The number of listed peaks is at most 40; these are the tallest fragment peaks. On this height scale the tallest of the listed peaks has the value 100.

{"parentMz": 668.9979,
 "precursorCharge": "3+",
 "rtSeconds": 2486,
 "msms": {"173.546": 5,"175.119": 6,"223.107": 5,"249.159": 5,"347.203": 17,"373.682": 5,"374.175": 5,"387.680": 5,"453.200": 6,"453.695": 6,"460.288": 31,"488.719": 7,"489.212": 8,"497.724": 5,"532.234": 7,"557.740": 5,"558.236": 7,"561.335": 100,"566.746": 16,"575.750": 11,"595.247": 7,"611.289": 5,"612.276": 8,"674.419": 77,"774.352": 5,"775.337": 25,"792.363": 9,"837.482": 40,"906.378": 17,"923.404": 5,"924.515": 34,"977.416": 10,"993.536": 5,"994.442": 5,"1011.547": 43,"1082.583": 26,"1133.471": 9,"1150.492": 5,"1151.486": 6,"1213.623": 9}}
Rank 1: (cam)-QSNNKYMASSYLTLTAR - about even / QSNNK(cam)YMASSYLTLTAR - less likely
Observed mass: 2003.972 Da
What each peak is under the best match:
y1+ 175.119
y3+ 347.203
b6-H2O++ 387.680
b7-H2O++ 453.200
b7-NH3++ 453.695
y4+ 460.288
b8-H2O++ 488.719
b8-NH3++ 489.212
b8++ 497.724
b9-H2O++ 532.234
y5+ 561.335
b10-H2O++ 575.750
b5-H2O+ 611.289
b5-NH3+ 612.276
y6+ 674.419
b6-H2O+ 774.352
b6-NH3+ 775.337
b6+ 792.363
y7+ 837.482
b7-NH3+ 906.378
b7+ 923.404
y8+ 924.515
b8-NH3+ 977.416
y9-H2O+ 993.536
b8+ 994.442
y9+ 1011.547
y10+ 1082.583
b10-H2O+ 1150.492
b10-NH3+ 1151.486
y11+ 1213.623

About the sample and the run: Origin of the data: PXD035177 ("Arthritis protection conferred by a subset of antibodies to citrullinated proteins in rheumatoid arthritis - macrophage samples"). The biological material was derived from Mus musculus. The sample: material: macrophage protein extract; treatment: LPS stimulation overnight; dose: 500 ng/ml LPS; extract: immunoprecipitation with biotinylated monoclonal antibody. The protein sample was treated with trypsin for digestion. Instrument: Orbitrap Fusion Lumos, HCD.